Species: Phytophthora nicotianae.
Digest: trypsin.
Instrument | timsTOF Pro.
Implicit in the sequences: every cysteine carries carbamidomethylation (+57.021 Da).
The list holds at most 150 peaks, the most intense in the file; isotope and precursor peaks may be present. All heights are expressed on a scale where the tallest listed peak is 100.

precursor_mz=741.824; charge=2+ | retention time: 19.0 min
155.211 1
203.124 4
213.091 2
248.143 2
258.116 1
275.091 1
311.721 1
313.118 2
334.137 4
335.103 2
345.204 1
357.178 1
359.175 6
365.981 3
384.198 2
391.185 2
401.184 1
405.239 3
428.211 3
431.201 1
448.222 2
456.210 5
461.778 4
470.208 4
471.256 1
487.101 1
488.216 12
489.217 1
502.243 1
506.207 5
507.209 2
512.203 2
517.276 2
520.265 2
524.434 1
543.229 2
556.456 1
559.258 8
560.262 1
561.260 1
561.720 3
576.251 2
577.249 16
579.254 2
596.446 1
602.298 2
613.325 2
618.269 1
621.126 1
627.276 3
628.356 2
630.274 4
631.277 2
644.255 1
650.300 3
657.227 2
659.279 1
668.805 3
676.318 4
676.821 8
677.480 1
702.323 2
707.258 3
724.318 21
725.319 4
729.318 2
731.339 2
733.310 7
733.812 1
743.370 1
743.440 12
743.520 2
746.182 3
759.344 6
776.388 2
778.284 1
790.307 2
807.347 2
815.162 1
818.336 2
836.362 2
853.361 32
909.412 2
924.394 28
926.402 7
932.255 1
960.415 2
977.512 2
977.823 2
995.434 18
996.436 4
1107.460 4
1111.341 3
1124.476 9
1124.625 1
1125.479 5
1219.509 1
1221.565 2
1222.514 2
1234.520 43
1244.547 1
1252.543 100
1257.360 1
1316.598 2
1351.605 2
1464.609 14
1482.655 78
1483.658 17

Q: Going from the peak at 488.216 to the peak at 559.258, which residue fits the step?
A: The distance between the peaks is 71.042, which fits the residue mass of alanine (A), 71.037.

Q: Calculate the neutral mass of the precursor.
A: The neutral mass is 1481.633 Da, from (m/z − 1.00728) × 2.

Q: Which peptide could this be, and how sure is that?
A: MVQEAAEFADEDK
Chance of being right: 0.99

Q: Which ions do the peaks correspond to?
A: 203.124 a2, 357.178 int VQE, 359.175 b3, 391.185 y3, 470.208 b4-H2O, 488.216 b4, 489.217 b4+i, 506.207 y4, 507.209 y4+i, 559.258 b5, 560.262 b5+i, 577.249 y5, 618.269 y11-NH3²⁺, 676.318 y12²⁺, 724.318 y6, 725.319 y6+i, 731.339 a7, 733.310 prec-NH3²⁺, 733.812 prec-NH3²⁺+i, 759.344 b7, 853.361 y7, 924.394 y8, 960.415 b9-NH3, 995.434 y9, 996.436 y9+i, 1107.460 y10-NH3, 1124.476 y10, 1125.479 y10+i, 1234.520 y11-H2O, 1252.543 y11, 1351.605 y12, 1482.655 prec, 1483.658 prec+i

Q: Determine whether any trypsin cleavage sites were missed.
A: No, none.